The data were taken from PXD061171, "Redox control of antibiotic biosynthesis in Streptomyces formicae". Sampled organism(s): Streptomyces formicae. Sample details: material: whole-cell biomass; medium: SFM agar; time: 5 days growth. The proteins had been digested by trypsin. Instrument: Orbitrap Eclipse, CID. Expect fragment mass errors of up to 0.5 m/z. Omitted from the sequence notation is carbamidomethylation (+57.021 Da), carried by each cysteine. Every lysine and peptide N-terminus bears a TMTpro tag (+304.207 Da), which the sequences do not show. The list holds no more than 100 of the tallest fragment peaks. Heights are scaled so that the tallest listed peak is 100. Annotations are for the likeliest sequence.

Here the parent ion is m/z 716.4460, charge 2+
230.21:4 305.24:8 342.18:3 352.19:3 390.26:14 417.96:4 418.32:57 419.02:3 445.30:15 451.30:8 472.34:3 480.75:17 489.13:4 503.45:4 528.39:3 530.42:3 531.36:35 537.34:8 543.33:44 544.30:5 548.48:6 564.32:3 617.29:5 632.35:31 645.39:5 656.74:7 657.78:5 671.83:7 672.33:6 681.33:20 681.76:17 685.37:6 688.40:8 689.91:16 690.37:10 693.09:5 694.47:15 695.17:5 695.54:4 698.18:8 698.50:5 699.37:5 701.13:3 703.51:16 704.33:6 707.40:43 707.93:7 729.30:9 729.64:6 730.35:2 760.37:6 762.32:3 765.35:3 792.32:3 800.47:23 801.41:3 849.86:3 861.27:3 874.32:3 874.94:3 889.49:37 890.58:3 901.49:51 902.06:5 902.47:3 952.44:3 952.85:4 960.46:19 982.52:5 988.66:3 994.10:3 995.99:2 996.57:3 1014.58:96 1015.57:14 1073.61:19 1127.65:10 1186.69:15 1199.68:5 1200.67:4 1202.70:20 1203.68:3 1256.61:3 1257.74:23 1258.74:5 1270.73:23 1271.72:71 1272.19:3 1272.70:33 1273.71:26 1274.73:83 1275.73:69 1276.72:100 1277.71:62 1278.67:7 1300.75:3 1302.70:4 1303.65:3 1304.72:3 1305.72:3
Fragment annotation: {"y10": 1014.58, "b1": 418.32, "y9": 901.49, "y5": 543.33, "prec-H2O²⁺": 707.40, "b6": 889.49, "b2": 531.36, "b3": 632.35, "y8": 800.47, "b10": 1257.74, "b7": 960.46, "b8": 1073.61, "b4": 703.51, "b9": 1186.69, "a1": 390.26, "y10 M+1": 1015.57, "y7": 729.30, "y9²⁺": 451.30, "b4-H2O": 685.37, "b5": 760.37, "y6": 672.33, "b4 M+1": 704.33, "y5 M+1": 544.30, "b10 M+1": 1258.74, "a2": 503.45, "y3-NH3": 342.18, "y8 M+1": 801.41, "y4": 472.34, "b6 M+1": 890.58, "y10-H2O": 996.57}
Sequence: LLTAGEALLAR
Confidence in the match: confident, 99%
PTMs: only the fixed ones; Chemical formula: C58[13C]7H115N15[15N]2O18; Calculated mass: 1430.8782 Da; Explained intensity: 42%; Bond coverage: 10 of 10; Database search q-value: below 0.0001; Organism: Streptomyces formicae; Stretches of unproven order: none